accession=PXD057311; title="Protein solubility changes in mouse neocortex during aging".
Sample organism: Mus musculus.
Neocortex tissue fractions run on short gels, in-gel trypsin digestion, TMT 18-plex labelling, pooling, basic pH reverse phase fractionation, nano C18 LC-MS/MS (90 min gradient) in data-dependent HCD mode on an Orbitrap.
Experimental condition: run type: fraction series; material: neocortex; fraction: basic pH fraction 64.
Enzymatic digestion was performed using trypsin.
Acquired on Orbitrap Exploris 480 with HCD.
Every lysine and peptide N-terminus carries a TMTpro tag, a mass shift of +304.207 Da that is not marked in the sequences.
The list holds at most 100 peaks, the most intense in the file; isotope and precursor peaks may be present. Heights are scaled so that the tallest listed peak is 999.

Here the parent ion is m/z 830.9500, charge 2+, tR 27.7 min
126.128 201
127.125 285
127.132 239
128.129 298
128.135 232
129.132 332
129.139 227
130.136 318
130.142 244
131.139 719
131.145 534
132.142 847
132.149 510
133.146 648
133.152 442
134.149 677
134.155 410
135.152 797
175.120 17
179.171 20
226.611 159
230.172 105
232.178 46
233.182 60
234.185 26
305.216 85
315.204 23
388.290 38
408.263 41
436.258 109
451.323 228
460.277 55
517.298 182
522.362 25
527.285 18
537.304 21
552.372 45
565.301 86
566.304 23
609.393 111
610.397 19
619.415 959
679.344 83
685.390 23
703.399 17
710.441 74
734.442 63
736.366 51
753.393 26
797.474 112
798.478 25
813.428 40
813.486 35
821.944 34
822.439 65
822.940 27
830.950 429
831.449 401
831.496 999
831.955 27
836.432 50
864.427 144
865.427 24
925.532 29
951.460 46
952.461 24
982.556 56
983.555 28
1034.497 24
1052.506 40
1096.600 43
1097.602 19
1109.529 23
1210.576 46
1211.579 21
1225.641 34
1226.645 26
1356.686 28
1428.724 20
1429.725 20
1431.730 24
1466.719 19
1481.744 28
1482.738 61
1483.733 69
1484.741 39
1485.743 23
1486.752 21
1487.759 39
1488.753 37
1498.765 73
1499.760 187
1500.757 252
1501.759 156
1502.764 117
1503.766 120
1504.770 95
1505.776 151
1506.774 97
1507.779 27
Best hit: MENGQSTGTK
Reliability: 0.99
Competing matches: nothing close
Modified residues: only the fixed ones
Molecular formula: C56[13C]14H119N15[15N]4O24S
Calculated monoisotopic mass: 1659.8747 Da
Error: +6.5 ppm
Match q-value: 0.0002
From protein: Poly(U)-binding-splicing factor PUF60 (Puf60, Q3UEB3)
Position in protein: 49-58
Organism: Mus musculus
Interpreted peaks: 126.128 reporter, 127.125 reporter, 127.132 reporter, 128.129 reporter, 128.135 reporter, 129.132 reporter, 129.139 reporter, 130.136 reporter, 130.142 reporter, 131.139 reporter, 131.145 reporter, 132.142 reporter, 132.149 reporter, 133.146 reporter, 133.152 reporter, 134.149 reporter, 134.155 reporter, 135.152 reporter, 305.216 whole tag, 408.263 a1, 436.258 b1, 451.323 y1, 537.304 a2, 552.372 y2, 565.301 b2, 566.304 b2 13C, 609.393 y3, 610.397 y3 13C, 679.344 b3, 710.441 y4, 736.366 b4, 797.474 y5, 798.478 y5 13C, 821.944 parent-H2O(2+), 822.439 parent-NH3(2+), 822.940 parent-NH3(2+) 13C, 830.950 parent(2+), 831.449 parent(2+) 13C, 831.955 parent(2+) 13C2, 836.432 a5, 864.427 b5, 865.427 b5 13C, 925.532 y6, 951.460 b6, 952.461 b6 13C, 982.556 y7, 983.555 y7 13C, 1034.497 b7-H2O, 1052.506 b7, 1096.600 y8, 1097.602 y8 13C, 1109.529 b8, 1210.576 b9, 1211.579 b9 13C, 1225.641 y9, 1226.645 y9 13C